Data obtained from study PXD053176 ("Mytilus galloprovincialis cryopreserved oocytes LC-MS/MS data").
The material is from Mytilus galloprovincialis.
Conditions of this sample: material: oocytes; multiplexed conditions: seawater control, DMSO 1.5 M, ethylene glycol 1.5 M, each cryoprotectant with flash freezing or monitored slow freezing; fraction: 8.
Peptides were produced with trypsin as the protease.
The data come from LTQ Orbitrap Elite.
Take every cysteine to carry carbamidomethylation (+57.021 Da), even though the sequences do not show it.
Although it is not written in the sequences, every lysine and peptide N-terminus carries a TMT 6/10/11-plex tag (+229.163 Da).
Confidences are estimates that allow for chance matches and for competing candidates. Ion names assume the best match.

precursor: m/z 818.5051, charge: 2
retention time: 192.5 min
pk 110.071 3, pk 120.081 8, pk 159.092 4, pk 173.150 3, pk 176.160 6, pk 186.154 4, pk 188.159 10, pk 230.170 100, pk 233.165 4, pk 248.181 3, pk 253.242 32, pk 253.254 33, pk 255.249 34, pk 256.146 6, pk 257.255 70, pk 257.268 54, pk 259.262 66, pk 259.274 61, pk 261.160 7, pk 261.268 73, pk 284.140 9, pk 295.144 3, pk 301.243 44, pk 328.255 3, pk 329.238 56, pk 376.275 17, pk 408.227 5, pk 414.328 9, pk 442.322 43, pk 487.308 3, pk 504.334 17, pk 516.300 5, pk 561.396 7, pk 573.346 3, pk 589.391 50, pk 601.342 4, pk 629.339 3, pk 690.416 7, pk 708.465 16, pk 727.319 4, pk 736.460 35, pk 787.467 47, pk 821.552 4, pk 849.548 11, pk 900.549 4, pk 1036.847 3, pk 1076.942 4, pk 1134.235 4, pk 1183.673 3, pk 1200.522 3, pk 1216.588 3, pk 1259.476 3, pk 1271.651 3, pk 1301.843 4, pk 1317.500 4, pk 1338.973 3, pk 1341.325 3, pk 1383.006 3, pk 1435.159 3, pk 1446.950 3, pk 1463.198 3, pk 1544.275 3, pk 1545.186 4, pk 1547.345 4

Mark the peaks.
376.275 -> y1, 504.334 -> y2, 690.416 -> y3, 787.467 -> y4, 900.549 -> y5, 329.238 -> b1, 442.322 -> b2, 589.391 -> b3, 736.460 -> b4, 849.548 -> b5, 487.308 -> y2-NH3, 301.243 -> a1, 414.328 -> a2, 561.396 -> a3, 708.465 -> a4, 821.552 -> a5, 408.227 -> internal-IFF, 120.081 -> Imm-F, 159.092 -> Imm-W, 230.170 -> intact tag

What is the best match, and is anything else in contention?
VIFFLPWQK [0.99]

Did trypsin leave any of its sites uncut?
Missed sites: 0.